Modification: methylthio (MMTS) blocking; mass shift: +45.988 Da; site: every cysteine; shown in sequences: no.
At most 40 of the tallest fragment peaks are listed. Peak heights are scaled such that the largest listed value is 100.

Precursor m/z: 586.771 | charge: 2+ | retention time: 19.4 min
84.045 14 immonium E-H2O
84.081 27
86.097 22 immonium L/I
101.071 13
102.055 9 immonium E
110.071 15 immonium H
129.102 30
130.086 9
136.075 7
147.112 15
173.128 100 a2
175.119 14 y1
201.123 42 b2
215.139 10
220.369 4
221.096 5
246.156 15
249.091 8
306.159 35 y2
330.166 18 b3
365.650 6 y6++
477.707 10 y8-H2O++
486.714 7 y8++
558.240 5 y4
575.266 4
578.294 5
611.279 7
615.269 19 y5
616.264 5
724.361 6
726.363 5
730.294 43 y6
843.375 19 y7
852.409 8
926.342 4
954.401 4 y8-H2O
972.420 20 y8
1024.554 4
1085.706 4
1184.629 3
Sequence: TVELN(deam)GHDMR
ID confidence: 0.99
Molecular formula: C47H77N15O18S; Monoisotopic mass: 1171.5292 Da; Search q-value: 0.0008; Protein: Arylsulfatase B-like (LOC103517846, A0A1S3DG86); Residues: 169-178; Observed mass: 1171.527 Da; Order not fixed by the main ion series: T1-V2, H7-D8

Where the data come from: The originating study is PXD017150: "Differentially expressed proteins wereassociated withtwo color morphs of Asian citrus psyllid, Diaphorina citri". Organism(s): Diaphorina citri. The study compares protein profiles of blue and non-blue (gray and yellow) color morphs of the Asian citrus psyllid, which differ in flight capacity and in how efficiently they transmit the Huanglongbing-associated bacterium. It also asks how infection with that bacterium changes the abundance of immunity-related proteins in each morph. Digestion protease: trypsin. Run on Q Exactive.